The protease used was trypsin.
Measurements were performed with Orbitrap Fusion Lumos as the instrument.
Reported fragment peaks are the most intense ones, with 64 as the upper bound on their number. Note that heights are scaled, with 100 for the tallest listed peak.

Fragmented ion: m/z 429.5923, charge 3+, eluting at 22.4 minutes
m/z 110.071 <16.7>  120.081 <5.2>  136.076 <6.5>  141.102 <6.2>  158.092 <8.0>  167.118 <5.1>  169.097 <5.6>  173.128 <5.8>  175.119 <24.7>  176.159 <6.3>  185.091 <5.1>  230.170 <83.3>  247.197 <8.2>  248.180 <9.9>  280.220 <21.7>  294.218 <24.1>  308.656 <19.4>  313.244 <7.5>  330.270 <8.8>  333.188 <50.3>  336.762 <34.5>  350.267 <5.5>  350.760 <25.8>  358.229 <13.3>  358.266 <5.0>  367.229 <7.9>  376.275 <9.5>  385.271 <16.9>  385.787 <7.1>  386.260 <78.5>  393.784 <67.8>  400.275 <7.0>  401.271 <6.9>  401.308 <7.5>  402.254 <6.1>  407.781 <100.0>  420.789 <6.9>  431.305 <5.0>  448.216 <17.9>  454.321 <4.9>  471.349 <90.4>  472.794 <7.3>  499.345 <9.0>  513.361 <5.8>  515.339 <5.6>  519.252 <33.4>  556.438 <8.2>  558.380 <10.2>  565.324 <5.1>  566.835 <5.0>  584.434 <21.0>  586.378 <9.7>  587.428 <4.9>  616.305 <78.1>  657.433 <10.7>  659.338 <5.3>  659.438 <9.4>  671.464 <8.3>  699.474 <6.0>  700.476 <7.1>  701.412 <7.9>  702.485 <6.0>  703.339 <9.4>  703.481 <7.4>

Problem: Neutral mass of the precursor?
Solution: A neutral mass of 1285.755 Da follows from (m/z − 1.00728) × 3.

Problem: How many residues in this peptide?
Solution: 10 amino acid residues.

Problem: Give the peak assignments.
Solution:
- y1, 175.12
- y3, 333.19
- y4, 448.22
- y5, 519.25
- y6, 616.31
- y6²⁺, 308.66
- y7, 703.34
- b2, 471.35
- b3, 584.43
- b4, 671.46
- y1-NH3, 158.09
- b2-NH3, 454.32
- a3, 556.44
- internal K[+229.1629]LS, 558.38
- whole tag, 230.17

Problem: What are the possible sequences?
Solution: LK[+229.1629]LSPADGTR (confident)

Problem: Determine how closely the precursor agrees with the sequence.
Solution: Against the calculated m/z of 429.5925, the error is -0.5 ppm.

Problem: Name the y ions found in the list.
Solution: y1, y3, y4, y5, y6 and y7.

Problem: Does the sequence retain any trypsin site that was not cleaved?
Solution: Uncut after K2; total 1.